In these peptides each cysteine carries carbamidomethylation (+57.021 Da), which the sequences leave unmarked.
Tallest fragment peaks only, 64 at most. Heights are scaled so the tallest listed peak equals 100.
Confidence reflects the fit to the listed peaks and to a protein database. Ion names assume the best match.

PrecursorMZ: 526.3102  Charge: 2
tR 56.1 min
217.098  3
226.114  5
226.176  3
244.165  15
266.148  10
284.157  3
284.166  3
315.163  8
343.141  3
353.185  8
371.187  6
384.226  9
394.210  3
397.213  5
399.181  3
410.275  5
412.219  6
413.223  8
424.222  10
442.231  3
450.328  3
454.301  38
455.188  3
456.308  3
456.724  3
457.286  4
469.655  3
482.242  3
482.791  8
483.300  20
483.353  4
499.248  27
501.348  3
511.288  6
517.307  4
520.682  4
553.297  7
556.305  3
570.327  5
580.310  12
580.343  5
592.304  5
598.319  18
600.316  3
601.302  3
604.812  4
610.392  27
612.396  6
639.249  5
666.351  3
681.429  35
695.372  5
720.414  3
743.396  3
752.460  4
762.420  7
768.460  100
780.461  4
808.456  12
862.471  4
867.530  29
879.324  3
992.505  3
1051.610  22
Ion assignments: y2 +PK at 244.165, y4 +PI at 454.301, y6 +GV at 610.392, y7 +A at 681.429, y8 +S at 768.460, y9 +V at 867.530, y10++ +P at 482.791, b3 +SPV at 284.157, b5 +SA at 442.231, b6 +G at 499.248, b7 +V at 598.319, b8 +P at 695.372, b9 +I at 808.456, b3-H2O at 266.148, b4-H2O at 353.185, b5-H2O at 424.222, b7-H2O at 580.310, a7 at 570.327, a9 at 780.461, precursor-H2O++ at 517.307, precursor at 1051.610, int(PVSAG) at 412.219, int(PVSAGV) at 511.288
Best candidate: SPVSAGVPIPK (99%)
Formula: C48H82N12O14 | Calculated mass: 1050.6073 Da | Mass error: -1.4 ppm | Matched intensity: 69% | Cleavages seen: 9 of 10 | Protein match: Dolichyl-phosphate-mannose--protein mannosyltransferase 4 (ogm4, O42933) | Protein positions: 699-709 | Taxon: Schizosaccharomyces pombe | Order not shown by the fragments: P10-K11

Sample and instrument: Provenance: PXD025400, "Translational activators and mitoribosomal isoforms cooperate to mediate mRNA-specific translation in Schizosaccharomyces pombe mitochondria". Sample organism: Schizosaccharomyces pombe 927. Enzyme used for proteolysis: trypsin. Analysis was carried out on timsTOF Pro.